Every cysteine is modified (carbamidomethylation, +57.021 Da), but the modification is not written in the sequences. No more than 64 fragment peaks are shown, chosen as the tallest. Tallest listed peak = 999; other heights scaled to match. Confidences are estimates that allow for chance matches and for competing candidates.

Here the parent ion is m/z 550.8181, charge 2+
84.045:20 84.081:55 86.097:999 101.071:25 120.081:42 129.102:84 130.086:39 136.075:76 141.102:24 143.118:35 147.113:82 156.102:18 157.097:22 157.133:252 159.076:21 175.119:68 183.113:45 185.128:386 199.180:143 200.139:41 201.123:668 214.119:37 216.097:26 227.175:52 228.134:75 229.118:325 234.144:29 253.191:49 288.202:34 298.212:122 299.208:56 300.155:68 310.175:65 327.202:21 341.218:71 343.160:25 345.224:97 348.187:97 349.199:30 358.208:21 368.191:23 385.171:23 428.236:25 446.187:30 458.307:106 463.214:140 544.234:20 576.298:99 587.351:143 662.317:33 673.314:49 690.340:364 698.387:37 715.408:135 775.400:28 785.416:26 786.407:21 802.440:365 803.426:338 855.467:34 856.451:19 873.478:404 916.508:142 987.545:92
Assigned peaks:
86.097  Imm-L/I
185.128  b2
690.340  y6
803.426  y7
157.133  a2
199.180  internal-II-CO
916.508  y8
463.214  y4
298.212  b3
576.298  y5
348.187  y3
987.545  y9
129.102  y1-H2O
147.113  y1
228.134  internal-IN
341.218  internal-IIN
84.081  Imm-K-NH3
227.175  internal-II
673.314  y6-NH3
200.139  internal-IN-CO
130.086  y1-NH3
446.187  y4-NH3
234.144  y2
785.416  y7-H2O
343.160  internal-NID
Interpretation: IAIINIDNSK
How sure: 0.99
Error: -1.9 ppm
Bond coverage: 9 of 9
Organism: Segatella baroniae
Order taken from the database: none
Likely co-fragmented peptide: DLASQELGLR, charge 2, m/z 551.30; its peaks: y1 175.119, b2 229.118, y2 288.202, b3 300.155, y3 345.224, y4 458.307, y5 587.351, y6 715.408, y7 802.440, y8 873.478

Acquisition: Biological source: Segatella baroniae B14. The sample: strain: B14; material: cells; medium: M2-B. The protein sample was treated with trypsin for digestion. The spectra come from Q Exactive HF, and fragmentation was by HCD.